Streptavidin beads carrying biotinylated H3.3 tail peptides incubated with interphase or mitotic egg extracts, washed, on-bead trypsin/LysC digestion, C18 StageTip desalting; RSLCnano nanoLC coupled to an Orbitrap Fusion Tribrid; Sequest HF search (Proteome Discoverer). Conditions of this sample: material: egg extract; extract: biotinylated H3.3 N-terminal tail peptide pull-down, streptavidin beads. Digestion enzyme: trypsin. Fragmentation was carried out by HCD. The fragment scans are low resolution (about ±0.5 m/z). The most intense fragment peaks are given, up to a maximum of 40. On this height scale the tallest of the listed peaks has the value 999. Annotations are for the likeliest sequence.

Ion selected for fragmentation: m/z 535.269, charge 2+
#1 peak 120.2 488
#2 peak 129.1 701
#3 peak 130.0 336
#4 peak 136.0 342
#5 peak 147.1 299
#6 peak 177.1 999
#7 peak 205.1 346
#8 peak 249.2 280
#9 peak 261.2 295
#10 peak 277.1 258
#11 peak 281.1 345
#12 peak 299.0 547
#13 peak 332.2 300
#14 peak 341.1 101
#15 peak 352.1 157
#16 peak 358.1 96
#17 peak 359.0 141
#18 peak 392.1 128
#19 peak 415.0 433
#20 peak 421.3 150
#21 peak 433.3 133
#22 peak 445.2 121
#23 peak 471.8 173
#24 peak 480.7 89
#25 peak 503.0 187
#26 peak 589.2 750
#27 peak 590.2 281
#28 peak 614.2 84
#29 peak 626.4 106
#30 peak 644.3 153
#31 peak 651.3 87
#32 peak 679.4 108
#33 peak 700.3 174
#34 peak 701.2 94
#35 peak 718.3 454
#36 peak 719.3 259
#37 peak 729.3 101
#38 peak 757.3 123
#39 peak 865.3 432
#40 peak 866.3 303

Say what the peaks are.
147.1 [y1 +K]; 261.2 [y2 +N]; 332.2 [y3 +A]; 445.2 [y4 +I]; 589.2 [y6 +GS]; 718.3 [y7 +E]; 865.3 [y8 +F]; 433.3 [y8^2]; 205.1 [b2 +GF]; 352.1 [b3 +F]; 129.1 [y1-H2O]; 700.3 [y7-H2O]; 177.1 [a2]; 120.2 [imm F]; 590.2 [y6 iso1]; 701.2 [y7-H2O iso1]; 719.3 [y7 iso1]; 866.3 [y8 iso1]

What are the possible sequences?
1. GFFEGSIANK | firm, 99%

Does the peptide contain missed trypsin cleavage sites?
None present.

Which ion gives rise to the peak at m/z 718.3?
The peak at m/z 718.3 is y7: the last 7 residues (EGSIANK), charge 1+.

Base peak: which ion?
Identity of m/z 177.1: a2 - the first 2 residues (GF), charge 1+, minus CO.

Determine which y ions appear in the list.
y1, y2, y3, y4, y6, y7 and y8.